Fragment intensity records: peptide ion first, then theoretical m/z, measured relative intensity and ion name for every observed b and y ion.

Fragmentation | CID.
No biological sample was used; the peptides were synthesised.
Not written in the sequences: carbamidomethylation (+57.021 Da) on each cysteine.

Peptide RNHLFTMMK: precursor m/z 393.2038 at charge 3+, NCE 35
136.079 = 5% <b2^2+>
147.113 = 14% <y1>
204.609 = 15% <b3^2+>
255.624 = 1% <y4^2+>
261.151 = 46% <b4^2+>
271.151 = 7% <b2>
278.153 = 6% <y2>
329.159 = 80% <y5^2+>
334.685 = 18% <b5^2+>
385.209 = 43% <b6^2+>
385.701 = 26% <y6^2+>
408.210 = 100% <b3>
409.194 = 24% <y3>
450.729 = 82% <b7^2+>
454.230 = 8% <y7^2+>
510.241 = 50% <y4>
511.252 = 16% <y8^2+>
516.249 = 13% <b8^2+>
521.294 = 15% <b4>
657.310 = 81% <y5>
668.363 = 2% <b5>
769.410 = 3% <b6>
770.394 = 8% <y6>
900.451 = 6% <b7>

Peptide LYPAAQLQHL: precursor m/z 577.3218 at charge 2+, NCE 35
269.161 = 1% <y2>
277.155 = 6% <b2>
439.248 = 100% <y8^2+>
510.303 = 2% <y4>
511.775 = 1% <b9^2+>
516.282 = 1% <b5>
520.780 = 1% <y9^2+>
638.362 = 1% <y5>
709.399 = 2% <y6>
877.489 = 19% <y8>
885.483 = 1% <b8>

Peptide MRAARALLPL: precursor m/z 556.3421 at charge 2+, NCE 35
229.155 = 100% <y2>
288.149 = 18% <b2>
293.666 = 11% <b5^2+>
329.184 = 11% <b6^2+>
342.239 = 12% <y3>
359.186 = 3% <b3>
377.253 = 12% <y7^2+>
385.726 = 30% <b7^2+>
412.771 = 3% <y8^2+>
430.223 = 5% <b4>
442.268 = 92% <b8^2+>
490.822 = 58% <y9^2+>
526.360 = 3% <y5>
586.324 = 5% <b5>
657.361 = 3% <b6>
682.461 = 3% <y6>
753.498 = 44% <y7>
770.445 = 5% <b7>
824.535 = 59% <y8>
883.529 = 11% <b8>
980.636 = 3% <y9>

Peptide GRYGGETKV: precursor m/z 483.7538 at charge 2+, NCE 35
214.130 = 3% <b2>
246.181 = 9% <y2>
347.229 = 39% <y3>
361.167 = 2% <b7^2+>
377.193 = 1% <b3>
425.214 = 15% <b8^2+>
434.215 = 92% <b4>
455.243 = 1% <y8^2+>
491.236 = 4% <b5>
590.314 = 1% <y6>
620.279 = 100% <b6>
721.326 = 92% <b7>
753.378 = 4% <y7>
849.421 = 12% <b8>

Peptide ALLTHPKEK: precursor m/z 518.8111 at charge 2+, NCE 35
147.113 = 1% <y1>
185.128 = 16% <b2>
251.155 = 2% <y4^2+>
268.663 = 2% <b5^2+>
276.155 = 8% <y2>
298.213 = 12% <b3>
317.190 = 4% <b6^2+>
319.685 = 7% <y5^2+>
370.208 = 9% <y6^2+>
381.237 = 16% <b7^2+>
399.260 = 19% <b4>
404.250 = 3% <y3>
426.751 = 71% <y7^2+>
445.758 = 12% <b8^2+>
483.293 = 41% <y8^2+>
501.303 = 100% <y4>
536.319 = 39% <b5>
633.372 = 2% <b6>
638.362 = 37% <y5>
739.410 = 45% <y6>
761.467 = 16% <b7>
852.494 = 27% <y7>
890.509 = 16% <b8>

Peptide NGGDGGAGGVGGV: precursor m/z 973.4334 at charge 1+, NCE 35
388.219 = 4% <y5>
445.241 = 16% <y6>
458.163 = 1% <b6>
516.278 = 16% <y7>
529.200 = 1% <b7>
573.299 = 13% <y8>
586.222 = 8% <b8>
630.321 = 29% <y9>
643.243 = 14% <b9>
742.311 = 100% <b10>
745.348 = 5% <y10>
799.333 = 31% <b11>
802.369 = 17% <y11>
856.354 = 47% <b12>
859.390 = 30% <y12>

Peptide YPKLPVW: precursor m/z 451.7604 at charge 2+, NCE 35
205.097 = 41% <y1>
261.123 = 3% <b2>
300.181 = 3% <b5^2+>
304.166 = 2% <y2>
349.715 = 3% <b6^2+>
370.229 = 18% <y6^2+>
389.218 = 1% <b3>
401.218 = 4% <y3>
502.302 = 5% <b4>
514.302 = 1% <y4>
599.355 = 2% <b5>
642.397 = 9% <y5>
698.424 = 100% <b6>
739.450 = 10% <y6>

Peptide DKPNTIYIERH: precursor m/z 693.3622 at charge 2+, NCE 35
244.129 = 3% <b2>
312.178 = 6% <y2>
416.714 = 1% <b7^2+>
441.220 = 10% <y3>
455.225 = 2% <b4>
466.253 = 1% <y7^2+>
523.275 = 4% <y8^2+>
537.777 = 8% <b9^2+>
554.305 = 13% <y4>
556.273 = 4% <b5>
571.801 = 96% <y9^2+>
615.828 = 21% <b10^2+>
635.849 = 100% <y10^2+>
669.357 = 16% <b6>
717.368 = 45% <y5>
830.452 = 14% <y6>
832.420 = 5% <b7>
931.500 = 12% <y7>
945.504 = 4% <b8>
1045.542 = 7% <y8>
1074.547 = 7% <b9>
1142.595 = 57% <y9>
1230.648 = 17% <b10>

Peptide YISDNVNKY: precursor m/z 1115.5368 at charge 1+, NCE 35
364.187 = 2% <b3>
424.219 = 11% <y3>
479.214 = 5% <b4>
523.287 = 6% <y4>
593.257 = 10% <b5>
637.330 = 49% <y5>
692.325 = 49% <b6>
752.357 = 11% <y6>
806.368 = 25% <b7>
839.389 = 52% <y7>
934.463 = 52% <b8>
952.473 = 100% <y8>

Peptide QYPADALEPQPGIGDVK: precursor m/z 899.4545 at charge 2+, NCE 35
292.129 = 1% <b2>
418.230 = 8% <y4>
575.246 = 2% <b5>
588.335 = 1% <y6>
646.283 = 4% <b6>
685.388 = 50% <y7>
705.367 = 1% <y14^2+>
753.894 = 81% <y15^2+>
759.367 = 14% <b7>
813.446 = 5% <y8>
835.425 = 4% <y16^2+>
888.410 = 25% <b8>
910.499 = 100% <y9>
985.463 = 2% <b9>
1039.542 = 41% <y10>
1113.521 = 16% <b10>
1152.626 = 14% <y11>
1223.663 = 15% <y12>
1338.690 = 5% <y13>
1380.679 = 7% <b13>
1437.701 = 1% <b14>
1506.780 = 27% <y15>
1552.728 = 5% <b15>
1651.796 = 3% <b16>

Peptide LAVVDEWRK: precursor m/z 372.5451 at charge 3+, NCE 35
185.128 = 15% <b2>
245.150 = 3% <y3^2+>
284.197 = 1% <b3>
309.672 = 9% <y4^2+>
416.719 = 9% <y6^2+>
466.253 = 100% <y7^2+>
498.292 = 2% <b5>
501.772 = 65% <y8^2+>

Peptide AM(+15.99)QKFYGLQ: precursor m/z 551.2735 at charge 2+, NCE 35
219.080 = 10% <b2>
260.160 = 9% <y2>
317.182 = 14% <y3>
347.138 = 6% <b3>
421.697 = 3% <b7^2+>
442.237 = 3% <y7^2+>
475.233 = 10% <b4>
478.239 = 24% <b8^2+>
480.245 = 17% <y4>
515.755 = 10% <y8^2+>
622.302 = 15% <b5>
627.314 = 8% <y5>
755.409 = 13% <y6>
785.365 = 38% <b6>
842.387 = 44% <b7>
883.467 = 39% <y7>
955.471 = 100% <b8>

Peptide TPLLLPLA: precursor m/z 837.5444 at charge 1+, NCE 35
300.192 = 5% <y3>
312.192 = 5% <b3>
413.276 = 7% <y4>
425.276 = 21% <b4>
526.360 = 2% <y5>
538.360 = 100% <b5>
635.413 = 4% <b6>
639.444 = 1% <y6>
748.497 = 16% <b7>